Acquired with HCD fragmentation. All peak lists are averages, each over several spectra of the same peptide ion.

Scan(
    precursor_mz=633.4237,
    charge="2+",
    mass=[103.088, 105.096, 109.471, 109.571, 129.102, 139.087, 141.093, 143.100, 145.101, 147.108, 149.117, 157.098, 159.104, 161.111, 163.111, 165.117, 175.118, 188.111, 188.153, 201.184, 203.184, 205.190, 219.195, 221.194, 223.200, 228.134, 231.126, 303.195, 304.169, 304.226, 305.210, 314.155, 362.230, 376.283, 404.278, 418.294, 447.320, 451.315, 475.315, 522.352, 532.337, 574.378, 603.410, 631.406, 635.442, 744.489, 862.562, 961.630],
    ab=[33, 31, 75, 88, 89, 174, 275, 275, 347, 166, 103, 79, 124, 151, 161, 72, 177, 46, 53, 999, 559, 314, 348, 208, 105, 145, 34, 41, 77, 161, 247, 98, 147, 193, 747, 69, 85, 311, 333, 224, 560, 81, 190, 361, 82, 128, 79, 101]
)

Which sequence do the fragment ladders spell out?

With m/z 633.4237 and charge 2+, the precursor has a neutral mass of 1264.833 Da.

The y series goes from the C-terminus, and its starting value is water plus a proton (19.018):
y1 451.315: +432.297 = K(+304.21)
y2 522.352: +71.037 = A
y3 635.442: +113.090 = L/I
y ion 862.562: +227.120 = a gap (could be A + R, or L/I + N, or Q + V, in either order)
Final y -> MH+: 403.28 = V with the terminal +304.21

With a proton (1.007) as the starting point, the b ladder from the N-terminus reads:
b1 404.278: +403.271 = V with the terminal +304.21
b2 475.315: +71.037 = A
b3 532.337: +57.022 = G
b4 631.406: +99.069 = V
b5 744.489: +113.083 = L/I
Gap from the last b ion to MH+ - H2O: 503.34 = a gap (could be A + K(+304.21), in either order)

The matched peptide is (itraq8)-VAGVIAK(itraq8), calculated mass 1264.833 Da. The steps do not tell L from I, so the letters chosen there are not shown by the ladders.

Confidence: 0.99
Peak labels: 228.134 [internal AGV], 305.210 [cleaved tag], 376.283 [a1], 404.278 [b1], 447.320 [a2], 451.315 [y1], 475.315 [b2], 522.352 [y2], 532.337 [b3], 603.410 [a4], 631.406 [b4], 635.442 [y3], 744.489 [b5], 862.562 [y6]